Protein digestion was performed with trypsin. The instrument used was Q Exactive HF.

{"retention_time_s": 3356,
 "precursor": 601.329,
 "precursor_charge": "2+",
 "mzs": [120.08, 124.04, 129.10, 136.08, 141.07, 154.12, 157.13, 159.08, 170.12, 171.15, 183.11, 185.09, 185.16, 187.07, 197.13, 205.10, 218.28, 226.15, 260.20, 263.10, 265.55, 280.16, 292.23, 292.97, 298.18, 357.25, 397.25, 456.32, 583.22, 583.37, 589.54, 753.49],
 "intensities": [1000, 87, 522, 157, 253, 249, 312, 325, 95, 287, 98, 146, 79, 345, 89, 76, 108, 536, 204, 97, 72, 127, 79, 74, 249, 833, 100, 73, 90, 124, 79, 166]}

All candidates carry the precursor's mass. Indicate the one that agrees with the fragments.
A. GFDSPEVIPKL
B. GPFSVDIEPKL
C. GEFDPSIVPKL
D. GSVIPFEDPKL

Select C (GEFDPSIVPKL). Match counts for b and y ions: 3 for A, 2 for B, 5 for C and 2 for D.

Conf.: secure
Ions assigned: {"120.08": "imm F", "159.08": "a(2)+", "185.09": "int. PS", "187.07": "b(2)+", "197.13": "int. VP", "226.15": "int. PK", "260.20": "y(2)+", "263.10": "int. FD", "280.16": "int. PSI-H2O", "298.18": "int. PSI", "357.25": "y(3)+", "397.25": "int. PSIV", "456.32": "y(4)+", "753.49": "y(7)+"}